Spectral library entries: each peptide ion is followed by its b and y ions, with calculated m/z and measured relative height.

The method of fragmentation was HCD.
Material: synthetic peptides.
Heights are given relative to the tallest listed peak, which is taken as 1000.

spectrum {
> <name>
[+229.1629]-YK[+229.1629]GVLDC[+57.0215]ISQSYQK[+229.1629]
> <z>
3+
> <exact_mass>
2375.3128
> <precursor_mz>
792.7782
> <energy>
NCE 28
ProductMz Abundance Annotation
567.850 1000 b6++
647.865 625 b7++
704.407 625 b8++
754.430 500 y4+
376.276 375 y1+
667.398 375 y3+
747.923 375 b9++
811.952 375 b10++
969.520 375 y6+
453.794 250 b4++
504.334 250 y2+
855.468 250 b11++
882.488 250 y5+
510.336 125 b5++
1242.635 125 y8+
}

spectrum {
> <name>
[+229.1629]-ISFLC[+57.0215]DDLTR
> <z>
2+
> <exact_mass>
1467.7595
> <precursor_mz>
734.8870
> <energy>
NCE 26
ProductMz Abundance Annotation
389.251 1000 y3+
504.278 890 y4+
1080.523 770 b7+
965.496 660 b6+
1126.520 630 y9+
343.254 550 b1+
175.119 330 y1+
690.439 240 b4+
430.286 180 b2+
1193.607 160 b8+
577.355 150 b3+
1294.655 140 b9+
1039.488 130 y8+
779.335 110 y6+
892.419 110 y7+
850.469 100 b5+
276.167 60 y2+
619.305 50 y5+
}

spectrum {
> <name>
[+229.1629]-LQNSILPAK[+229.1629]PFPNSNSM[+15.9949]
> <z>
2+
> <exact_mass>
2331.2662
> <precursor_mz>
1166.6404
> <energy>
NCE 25
ProductMz Abundance Annotation
898.556 1000 b6+
909.377 430 y8+
785.472 370 b5+
665.256 330 y6+
834.516 310 b11++
1434.725 230 y11+
712.456 210 b9++
1423.904 190 b9+
1084.117 170 b16++
1040.601 150 b15++
940.064 130 b13++
672.388 90 b4+
343.254 80 b1+
471.313 80 b2+
585.356 80 b3+
983.580 80 b14++
1066.646 80 b8+
1266.635 60 y9+
1547.809 40 y12+
1668.025 30 b11+
717.866 20 y11++
760.982 20 b10++
454.160 10 y4+
812.324 10 y7+
}

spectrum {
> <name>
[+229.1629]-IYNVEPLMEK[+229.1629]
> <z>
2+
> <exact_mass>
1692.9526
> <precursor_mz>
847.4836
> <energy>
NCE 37
ProductMz Abundance Annotation
846.496 1000 y5+
343.254 670 b1+
620.361 590 b3+
848.472 590 b5+
376.276 550 y1+
719.429 360 b4+
506.318 320 b2+
505.318 280 y2+
975.538 260 y6+
636.359 250 y3+
1351.713 230 y9+
1188.650 140 y8+
1074.607 90 y7+
945.524 80 b6+
1058.608 80 b7+
1189.649 80 b8+
749.443 70 y4+
1318.691 60 b9+
676.360 30 y9++
}

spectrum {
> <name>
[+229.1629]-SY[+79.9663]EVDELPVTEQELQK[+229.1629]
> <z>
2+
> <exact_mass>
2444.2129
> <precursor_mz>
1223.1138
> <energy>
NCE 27
ProductMz Abundance Annotation
1145.496 1000 b7+
1300.731 970 y9+
903.370 530 b5+
1032.412 320 b6+
376.276 310 y1+
1104.610 240 y7+
1542.858 240 y11+
504.334 190 y2+
1413.815 190 y10+
788.343 180 b4+
617.418 150 y3+
874.520 150 y5+
1341.618 130 b9+
689.274 110 b3+
746.461 100 y4+
1003.562 80 y6+
1657.885 70 y12+
1571.708 50 b11+
317.202 40 b1+
1242.549 40 b8+
560.232 30 b2+
1203.678 30 y8+
1756.953 30 y13+
1828.809 30 b13+
1941.893 30 b14+
}

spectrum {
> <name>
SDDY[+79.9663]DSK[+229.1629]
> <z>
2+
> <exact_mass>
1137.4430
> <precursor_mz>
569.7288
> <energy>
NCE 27
ProductMz Abundance Annotation
578.335 1000 y3+
463.308 860 y2+
468.699 740 y5++
376.276 590 y1+
318.093 520 b3+
561.123 380 b4+
203.066 300 b2+
821.364 290 y4+
676.150 210 b5+
936.391 160 y5+
526.213 130 y6++
}